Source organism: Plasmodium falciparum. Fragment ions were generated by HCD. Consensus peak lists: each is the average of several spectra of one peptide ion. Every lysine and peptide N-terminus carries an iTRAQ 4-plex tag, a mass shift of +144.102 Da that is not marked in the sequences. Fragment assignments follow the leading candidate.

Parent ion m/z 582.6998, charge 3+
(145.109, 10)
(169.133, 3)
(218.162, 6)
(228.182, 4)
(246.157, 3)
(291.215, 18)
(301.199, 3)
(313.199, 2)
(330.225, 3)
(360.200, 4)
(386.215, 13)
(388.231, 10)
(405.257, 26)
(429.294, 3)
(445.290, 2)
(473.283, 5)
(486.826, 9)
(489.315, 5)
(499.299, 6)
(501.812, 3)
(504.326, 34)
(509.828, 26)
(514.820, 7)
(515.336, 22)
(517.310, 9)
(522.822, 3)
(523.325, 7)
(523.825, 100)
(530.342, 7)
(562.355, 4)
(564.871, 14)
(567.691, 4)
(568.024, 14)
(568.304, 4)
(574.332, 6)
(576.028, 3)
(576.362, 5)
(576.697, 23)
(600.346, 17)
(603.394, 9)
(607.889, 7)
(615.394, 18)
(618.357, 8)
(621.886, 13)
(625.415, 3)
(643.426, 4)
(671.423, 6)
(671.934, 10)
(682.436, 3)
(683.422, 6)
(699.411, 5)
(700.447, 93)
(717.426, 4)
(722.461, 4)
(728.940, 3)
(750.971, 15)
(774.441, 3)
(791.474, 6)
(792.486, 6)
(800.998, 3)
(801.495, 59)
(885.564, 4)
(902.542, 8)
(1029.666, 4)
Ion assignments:
y1	291.22
y2	405.26
y3	504.33
y4	603.39
y5	700.45
y6^2	486.83
y7	1029.67
y7^2	515.34
y8^2	564.87
y9^2	615.39
y10^2	671.93
y11^2	722.46
y12^2	750.97
b1	246.16
b4	517.31
b5	618.36
b6	717.43
b7	774.44
b8^2	523.83
b10^2	621.89
b11^2	671.42
y2-NH3	388.23
y5-NH3	683.42
b3-H2O	386.22
b4-H2O	499.30
b5-H2O	600.35
b6-H2O	699.41
b8-H2O^2	514.82
a1	218.16
a4	489.32
precursor-H2O^3	576.70
internal-GK	330.23
internal-VGK	429.29
internal-TVGK	530.34
cleaved tag	145.11
Peptide matches:
- TGTLTVGKPVVNK (confident)
Elemental formula: C70[13C]9H140N19[15N]3O21 | Calculated mass: 1745.0776 Da | Bonds covered: 12 of 12 | Order taken from the database: none